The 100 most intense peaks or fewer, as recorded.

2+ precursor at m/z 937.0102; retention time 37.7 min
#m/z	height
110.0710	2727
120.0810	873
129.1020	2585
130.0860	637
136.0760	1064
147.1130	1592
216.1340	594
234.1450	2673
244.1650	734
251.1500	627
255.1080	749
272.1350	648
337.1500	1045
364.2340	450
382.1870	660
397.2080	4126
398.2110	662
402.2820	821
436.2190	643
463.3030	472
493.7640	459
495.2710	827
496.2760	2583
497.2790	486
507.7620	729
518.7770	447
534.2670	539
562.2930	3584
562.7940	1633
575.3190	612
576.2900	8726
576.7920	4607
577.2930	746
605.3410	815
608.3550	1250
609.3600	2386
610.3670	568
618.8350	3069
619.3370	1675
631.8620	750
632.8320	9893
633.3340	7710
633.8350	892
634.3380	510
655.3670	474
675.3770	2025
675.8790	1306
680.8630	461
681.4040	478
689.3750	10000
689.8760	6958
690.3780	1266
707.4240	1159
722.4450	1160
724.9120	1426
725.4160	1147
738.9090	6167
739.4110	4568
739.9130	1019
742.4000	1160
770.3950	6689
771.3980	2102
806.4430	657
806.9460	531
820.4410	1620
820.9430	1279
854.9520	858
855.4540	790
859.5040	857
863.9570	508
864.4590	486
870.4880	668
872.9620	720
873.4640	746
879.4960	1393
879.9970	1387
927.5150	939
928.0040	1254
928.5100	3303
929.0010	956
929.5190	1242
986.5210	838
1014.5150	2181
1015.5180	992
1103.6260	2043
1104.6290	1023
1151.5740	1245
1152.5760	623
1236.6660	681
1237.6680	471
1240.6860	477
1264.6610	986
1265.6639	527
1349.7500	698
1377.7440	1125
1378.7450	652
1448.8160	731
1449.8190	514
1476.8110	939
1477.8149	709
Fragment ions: 147.11 -> y1+, 234.15 -> y2+, 397.21 -> y3+, 496.28 -> y4+, 609.36 -> y5+, 722.45 -> y6+, 859.50 -> y7+, 1103.63 -> y9+, 1240.69 -> y10+, 879.50 -> y14++, 272.14 -> b2+, 534.27 -> b4+, 770.40 -> b6+, 1014.52 -> b8+, 507.76 -> b8++, 1151.57 -> b9+, 576.29 -> b9++, 1264.66 -> b10+, 632.83 -> b10++, 1377.74 -> b11+, 689.38 -> b11++, 1476.81 -> b12+, 738.91 -> b12++, 820.44 -> b13++, 863.96 -> b14++, 129.10 -> y1-H2O+, 130.09 -> y1-NH3+, 216.13 -> y2-H2O+, 495.27 -> y8-NH3++, 870.49 -> y14-H2O++, 255.11 -> b2-NH3+, 680.86 -> b11-NH3++, 854.95 -> b14-H2O++, 742.40 -> a6+, 986.52 -> a8+, 1236.67 -> a10+, 1349.75 -> a11+, 1448.82 -> a12+, 928.00 -> precursor-H2O++, 251.15 -> int(HL), 364.23 -> int(HLL), 382.19 -> int(HPF), 463.30 -> int(HLLV), 608.36 -> int(PFHLL), 707.42 -> int(PFHLLV), 110.07 -> imm(H), 120.08 -> imm(F), 136.08 -> imm(Y), 398.21 -> y3+ iso1, 497.28 -> y4+ iso1, 576.79 -> b9++ iso1, 577.29 -> b9++ iso2, 610.37 -> y5+ iso1, 633.33 -> b10++ iso1, 633.84 -> b10++ iso2, 634.34 -> b10++ iso3, 689.88 -> b11++ iso1, 690.38 -> b11++ iso2, 739.41 -> b12++ iso1, 739.91 -> b12++ iso2, 771.40 -> b6+ iso1, 820.94 -> b13++ iso1, 855.45 -> b14-H2O++ iso1, 864.46 -> b14++ iso1, 880.00 -> y14++ iso1, 1015.52 -> b8+ iso1, 1104.63 -> y9+ iso1, 1152.58 -> b9+ iso1, 1237.67 -> a10+ iso1, 1265.66 -> b10+ iso1, 1378.75 -> b11+ iso1, 1449.82 -> a12+ iso1, 1477.81 -> b12+ iso1
Peptide call: DRVYVHPFHLLVYSK, probability 0.99
Modified residues: none
Molecular formula: C90H133N23O21
Theoretical neutral mass: 1872.0046 Da
Precursor error: +0.6 ppm
Matched intensity: 81%
Bonds covered: 12 of 14
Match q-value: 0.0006
Observed mass: 1872.006 Da
Specificity: one end was not made by the enzyme
Residues the ladder does not order: V3-Y4, P7-F8

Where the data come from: The sample was digested using trypsin. MS instrument: Q Exactive HF-X.